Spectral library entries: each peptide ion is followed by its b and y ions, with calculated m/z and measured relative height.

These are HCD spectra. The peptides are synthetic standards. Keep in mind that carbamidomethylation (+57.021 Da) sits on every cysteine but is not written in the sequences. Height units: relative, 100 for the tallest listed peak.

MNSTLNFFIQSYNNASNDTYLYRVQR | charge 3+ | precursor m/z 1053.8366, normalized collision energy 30
- 175.119 -> 18 y1
- 246.091 -> 41 b2
- 333.123 -> 14 b3
- 434.170 -> 11 b4
- 549.806 -> 20 y8^2
- 707.857 -> 9 y11^2
- 743.376 -> 4 y12^2
- 800.397 -> 5 y13^2
- 808.366 -> 4 b7
- 857.419 -> 18 y14^2
- 938.950 -> 14 y15^2
- 982.466 -> 55 y16^2
- 1046.496 -> 66 y17^2
- 1098.605 -> 36 y8
- 1103.038 -> 68 y18^2
- 1176.572 -> 100 y19^2
- 1250.106 -> 54 y20^2
- 1307.128 -> 84 y21^2
- 1363.670 -> 32 y22^2
- 1414.194 -> 14 y23^2
- 1414.707 -> 23 y11
- 1457.710 -> 28 y24^2

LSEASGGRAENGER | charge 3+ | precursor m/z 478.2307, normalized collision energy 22
- 201.123 -> 21 b2
- 330.166 -> 4 b3
- 401.203 -> 5 b4
- 444.718 -> 2 y8^2
- 473.228 -> 16 y9^2
- 475.226 -> 1 y4
- 488.235 -> 1 b5
- 516.745 -> 33 y10^2
- 552.263 -> 42 y11^2
- 616.784 -> 100 y12^2
- 660.300 -> 84 y13^2

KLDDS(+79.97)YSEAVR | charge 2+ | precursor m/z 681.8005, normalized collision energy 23
- 175.119 -> 37 y1
- 242.186 -> 28 b2
- 345.224 -> 36 y3
- 357.213 -> 41 b3
- 472.240 -> 100 b4
- 561.299 -> 30 y5
- 617.753 -> 18 y10^2
- 724.362 -> 47 y6
- 891.361 -> 91 y7
- 1006.388 -> 39 y8
- 1018.377 -> 15 b8
- 1121.415 -> 58 y9
- 1188.482 -> 29 b10
- 1234.499 -> 51 y10